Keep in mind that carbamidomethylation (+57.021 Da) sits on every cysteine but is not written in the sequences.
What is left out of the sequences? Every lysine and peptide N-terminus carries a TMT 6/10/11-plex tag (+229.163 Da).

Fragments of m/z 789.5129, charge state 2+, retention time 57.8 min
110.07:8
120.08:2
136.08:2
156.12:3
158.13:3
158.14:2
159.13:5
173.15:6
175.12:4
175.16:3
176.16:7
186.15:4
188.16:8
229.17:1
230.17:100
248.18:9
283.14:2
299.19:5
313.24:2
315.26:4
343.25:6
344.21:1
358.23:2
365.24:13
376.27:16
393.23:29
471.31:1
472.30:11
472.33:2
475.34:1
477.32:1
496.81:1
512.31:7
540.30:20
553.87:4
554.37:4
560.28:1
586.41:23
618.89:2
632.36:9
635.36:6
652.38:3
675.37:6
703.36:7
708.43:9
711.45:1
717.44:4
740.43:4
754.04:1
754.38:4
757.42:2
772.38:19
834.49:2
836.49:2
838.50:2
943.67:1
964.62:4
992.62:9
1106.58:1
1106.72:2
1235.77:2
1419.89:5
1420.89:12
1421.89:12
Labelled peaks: immonium Y = 136.08 | tag ion = 230.17 | a1 = 315.26 | b1 = 343.25 | y1 = 376.27 | b2 = 472.30 | b4++ = 496.81 | y5++ = 553.87 | y5++ 13C = 554.37 | y3 = 586.41 | b3 = 635.36 | y4 = 943.67 | a4 = 964.62 | b4 = 992.62 | y5 = 1106.72 | y6 = 1235.77
Ranking:
1. LEYKPIK [95%]
Mods: only the fixed ones
Formula: C67[13C]12H131N12[15N]3O17
Error: -3.1 ppm
Backbone bonds with an ion: 5 of 6
Precursor neutral mass: 1577.011 Da

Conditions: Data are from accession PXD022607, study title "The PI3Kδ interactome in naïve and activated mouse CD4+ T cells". The sample analysed here came from Mus musculus. Recorded for this sample: material: CD4+ T cell blasts; extract: streptavidin affinity purification; mixed: p110δ-AviTag vs control pull-down, unstimulated vs TCR-stimulated. Proteolytic enzyme: trypsin. Measured on Q Exactive Plus (HCD).